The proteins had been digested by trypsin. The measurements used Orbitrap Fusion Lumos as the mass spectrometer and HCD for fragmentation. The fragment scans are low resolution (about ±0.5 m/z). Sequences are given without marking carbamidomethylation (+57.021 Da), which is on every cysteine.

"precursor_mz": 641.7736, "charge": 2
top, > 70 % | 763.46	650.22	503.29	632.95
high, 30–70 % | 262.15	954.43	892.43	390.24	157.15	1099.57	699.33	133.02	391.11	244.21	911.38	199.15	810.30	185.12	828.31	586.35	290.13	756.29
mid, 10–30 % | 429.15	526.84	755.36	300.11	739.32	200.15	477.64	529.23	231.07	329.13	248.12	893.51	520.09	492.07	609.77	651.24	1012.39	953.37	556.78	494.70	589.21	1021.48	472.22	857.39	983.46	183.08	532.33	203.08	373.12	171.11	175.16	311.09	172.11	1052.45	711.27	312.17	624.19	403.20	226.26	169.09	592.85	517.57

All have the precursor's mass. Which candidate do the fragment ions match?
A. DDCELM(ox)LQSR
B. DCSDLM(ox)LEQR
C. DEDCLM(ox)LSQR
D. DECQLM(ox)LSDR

Answer: A, DDCELM(ox)LQSR.

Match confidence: almost certain
Matched peaks: 175.16 y(1)+ | 262.15 y(2)+ | 390.24 y(3)+ | 503.29 y(4)+ | 650.22 y(5)+ | 763.46 y(6)+ | 892.43 y(7)+ | 1052.45 y(8)+ | 526.84 y(8)++ | 231.07 b(2)+ | 520.09 b(4)+ | 1021.48 b(8)+ | 157.15 y(1)-H2O+ | 373.12 b(3)-H2O+ | 203.08 a(2)+ | 492.07 a(4)+ | 632.95 p-H2O++ | 651.24 y(5)+ 13C | 893.51 y(7)+ 13C